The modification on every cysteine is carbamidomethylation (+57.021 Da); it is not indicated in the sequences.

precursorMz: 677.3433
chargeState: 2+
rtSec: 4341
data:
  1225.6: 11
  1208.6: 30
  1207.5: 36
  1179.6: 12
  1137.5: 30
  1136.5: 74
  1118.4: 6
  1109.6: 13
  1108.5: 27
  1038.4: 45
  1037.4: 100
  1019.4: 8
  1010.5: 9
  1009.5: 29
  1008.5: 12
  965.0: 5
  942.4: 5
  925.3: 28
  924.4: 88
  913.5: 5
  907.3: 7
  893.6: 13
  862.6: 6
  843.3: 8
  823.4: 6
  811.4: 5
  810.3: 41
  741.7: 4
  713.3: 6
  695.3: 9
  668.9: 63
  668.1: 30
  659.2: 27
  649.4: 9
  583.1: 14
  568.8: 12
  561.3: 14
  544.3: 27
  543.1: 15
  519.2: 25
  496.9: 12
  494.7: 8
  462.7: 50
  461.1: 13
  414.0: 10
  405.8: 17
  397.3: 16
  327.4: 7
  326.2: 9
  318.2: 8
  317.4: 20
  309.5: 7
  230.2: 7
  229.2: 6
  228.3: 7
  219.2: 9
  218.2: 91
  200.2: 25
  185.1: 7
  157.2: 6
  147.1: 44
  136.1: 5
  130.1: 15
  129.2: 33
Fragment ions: y1 (147.1), y2 (218.2), y3 (317.4), y5 (544.3), y6 (659.2), y8 (893.6), y9 (1008.5), y10++ (583.1), b3 (461.1), b5 (695.3), b6 (810.3), b6++ (405.8), b7 (924.4), b7++ (462.7), b8 (1037.4), b8++ (519.2), b9 (1136.5), b9++ (568.8), b10 (1207.5), y2-H2O (200.2), y7-NH3 (713.3), b7-NH3 (907.3), b8-H2O (1019.4), b9-H2O (1118.4), a8 (1009.5), a9 (1108.5), prec-H2O++ (668.1), Imm-Y (136.1), b6 13C (811.4), b7 13C (925.3), b8 13C (1038.4), b9 13C (1137.5), b10 13C (1208.6)
Proposed sequence: (ac)-FRDYADNLVAK [possible]
Neutral mass: 1352.672 Da

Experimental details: Organism of origin: Danio rerio. Recorded for this sample: material: extracellular vesicles. Proteolysis was carried out with trypsin. For these measurements the instrument was LTQ Orbitrap and fragmentation was done by HCD. The fragment scans are low resolution (about ±0.5 m/z).